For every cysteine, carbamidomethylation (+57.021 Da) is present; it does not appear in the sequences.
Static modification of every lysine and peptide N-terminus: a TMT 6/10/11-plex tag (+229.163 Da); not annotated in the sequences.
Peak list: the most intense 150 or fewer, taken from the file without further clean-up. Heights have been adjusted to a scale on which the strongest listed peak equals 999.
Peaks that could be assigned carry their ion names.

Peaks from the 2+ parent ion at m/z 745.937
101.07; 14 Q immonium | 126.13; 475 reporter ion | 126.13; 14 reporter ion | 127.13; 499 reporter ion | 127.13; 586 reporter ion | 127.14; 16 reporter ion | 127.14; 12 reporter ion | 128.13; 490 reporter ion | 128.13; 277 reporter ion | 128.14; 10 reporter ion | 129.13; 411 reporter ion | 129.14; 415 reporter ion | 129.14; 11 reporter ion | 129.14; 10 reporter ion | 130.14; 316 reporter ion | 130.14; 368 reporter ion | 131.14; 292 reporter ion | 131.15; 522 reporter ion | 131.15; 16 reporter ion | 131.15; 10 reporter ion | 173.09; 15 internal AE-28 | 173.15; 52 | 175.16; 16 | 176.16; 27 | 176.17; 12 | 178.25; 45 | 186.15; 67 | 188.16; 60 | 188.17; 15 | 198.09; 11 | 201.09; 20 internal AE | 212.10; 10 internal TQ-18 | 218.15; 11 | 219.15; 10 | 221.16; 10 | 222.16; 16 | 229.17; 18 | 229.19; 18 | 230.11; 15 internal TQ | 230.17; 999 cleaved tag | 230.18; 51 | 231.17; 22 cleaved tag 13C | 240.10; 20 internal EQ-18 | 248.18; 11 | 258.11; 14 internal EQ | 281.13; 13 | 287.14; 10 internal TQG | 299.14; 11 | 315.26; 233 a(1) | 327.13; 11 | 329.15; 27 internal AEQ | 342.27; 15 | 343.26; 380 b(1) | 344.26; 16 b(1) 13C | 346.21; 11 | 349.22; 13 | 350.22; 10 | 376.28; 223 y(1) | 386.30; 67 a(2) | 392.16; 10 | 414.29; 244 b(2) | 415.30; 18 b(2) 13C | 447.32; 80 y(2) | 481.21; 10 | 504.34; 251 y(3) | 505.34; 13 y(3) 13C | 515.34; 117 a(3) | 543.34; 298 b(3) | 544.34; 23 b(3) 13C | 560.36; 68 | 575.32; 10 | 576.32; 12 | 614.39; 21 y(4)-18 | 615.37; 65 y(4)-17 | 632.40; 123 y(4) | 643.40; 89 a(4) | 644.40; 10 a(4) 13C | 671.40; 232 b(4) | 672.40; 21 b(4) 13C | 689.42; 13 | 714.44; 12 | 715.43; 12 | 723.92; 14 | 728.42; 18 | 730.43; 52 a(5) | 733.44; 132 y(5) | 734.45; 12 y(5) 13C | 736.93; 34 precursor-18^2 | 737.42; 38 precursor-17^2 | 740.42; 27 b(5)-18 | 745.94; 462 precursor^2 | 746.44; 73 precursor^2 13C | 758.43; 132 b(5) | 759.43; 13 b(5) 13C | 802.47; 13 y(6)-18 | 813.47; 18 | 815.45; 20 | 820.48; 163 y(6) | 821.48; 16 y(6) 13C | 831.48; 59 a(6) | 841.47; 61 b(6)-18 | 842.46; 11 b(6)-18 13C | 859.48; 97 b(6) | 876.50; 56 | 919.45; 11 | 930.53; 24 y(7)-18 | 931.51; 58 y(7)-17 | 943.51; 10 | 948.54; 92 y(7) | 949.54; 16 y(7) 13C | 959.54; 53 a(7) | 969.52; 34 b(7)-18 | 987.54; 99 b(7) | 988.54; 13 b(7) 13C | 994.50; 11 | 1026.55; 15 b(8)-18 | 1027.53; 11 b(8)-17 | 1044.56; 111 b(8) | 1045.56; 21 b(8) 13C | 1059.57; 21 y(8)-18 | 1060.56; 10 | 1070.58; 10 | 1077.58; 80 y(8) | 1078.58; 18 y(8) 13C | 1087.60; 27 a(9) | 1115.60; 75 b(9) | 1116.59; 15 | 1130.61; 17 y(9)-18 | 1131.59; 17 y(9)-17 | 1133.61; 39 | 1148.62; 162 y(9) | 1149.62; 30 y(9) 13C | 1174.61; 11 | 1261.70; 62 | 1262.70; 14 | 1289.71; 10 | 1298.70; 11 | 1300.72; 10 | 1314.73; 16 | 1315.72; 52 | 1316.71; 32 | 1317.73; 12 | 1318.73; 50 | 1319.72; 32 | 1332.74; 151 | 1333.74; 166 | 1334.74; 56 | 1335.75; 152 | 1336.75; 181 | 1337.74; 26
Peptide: LAEQSTQGAK [confident]
Cleavages seen: 9 of 9 | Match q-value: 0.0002 | Protein: Methyl-accepting chemotaxis sensory transducer (Dhaf_4430, B8FVN3) | Location: 377-386 | Order not shown by the fragments: none

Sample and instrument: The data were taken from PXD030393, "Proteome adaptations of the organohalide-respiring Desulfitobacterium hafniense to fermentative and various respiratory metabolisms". The biological material was derived from Desulfitobacterium hafniense DCB-2. Recorded for this sample: strain: DCB-2; material: cells; extract: OFF-Gel peptide fraction; fraction: 07. Digested with trypsin. Which instrument and fragmentation? Orbitrap Fusion Lumos and HCD.